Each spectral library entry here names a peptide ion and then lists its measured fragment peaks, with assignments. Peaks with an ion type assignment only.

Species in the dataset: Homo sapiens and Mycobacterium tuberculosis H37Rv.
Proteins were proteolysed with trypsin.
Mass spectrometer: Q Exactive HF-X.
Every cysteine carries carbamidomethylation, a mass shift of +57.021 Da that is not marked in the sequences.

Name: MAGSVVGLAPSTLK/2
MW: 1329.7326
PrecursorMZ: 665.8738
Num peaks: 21
104.053 18 immonium M
129.102 60 y(1)-H2O
130.086 11 y(1)-NH3
147.113 19 y(1)
175.090 24 a(2)
203.085 27 b(2)
216.098 9 internal-AGS
226.118 30 internal-GSV-H2O
244.129 12 internal-GSV
260.106 16 b(3)
315.166 10 internal-AGSV
329.127 26 b(4)-H2O
347.138 17 b(4)
428.197 20 b(5)-H2O
545.328 70 y(5)
616.366 31 y(6)
729.447 13 y(7)
786.471 100 y(8)
885.538 63 y(9)
984.605 23 y(10)
1128.657 19 y(12)
Probability: 99%

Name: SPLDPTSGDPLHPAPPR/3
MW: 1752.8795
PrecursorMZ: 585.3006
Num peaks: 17
110.072 44 immonium H
157.097 43 a(2)
175.119 32 y(1)
185.092 45 b(2)
270.109 20 internal-GDP
326.170 26 internal-PLD
337.691 19 y(6)^2
369.224 26 y(3)
383.193 38 internal-GDPL
413.202 35 b(4)
442.758 19 y(8)^2
458.188 19 internal-PTSGD
510.256 18 b(5)
537.314 100 y(5)
671.349 42 y(13)^2
674.372 11 y(6)
884.510 37 y(8)
Probability: 99%

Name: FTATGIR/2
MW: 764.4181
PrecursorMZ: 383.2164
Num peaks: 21
112.087 2 immonium R-NH3
120.081 100 immonium F
145.097 2 internal-TA-CO
155.081 1 internal-TA-H2O
158.092 2 y(1)-NH3
173.092 3 internal-TA
175.119 16 y(1)
221.129 24 a(2)
231.113 11 b(2)-H2O
249.123 8 b(2)
288.202 1 y(2)
302.149 2 b(3)-H2O
328.198 3 y(3)-NH3
345.225 7 y(3)
429.245 2 y(4)-NH3
446.272 17 y(4)
499.299 3 y(5)-H2O
500.283 3 y(5)-NH3
517.310 56 y(5)
600.346 3 y(6)-H2O
618.357 32 y(6)
Probability: 99%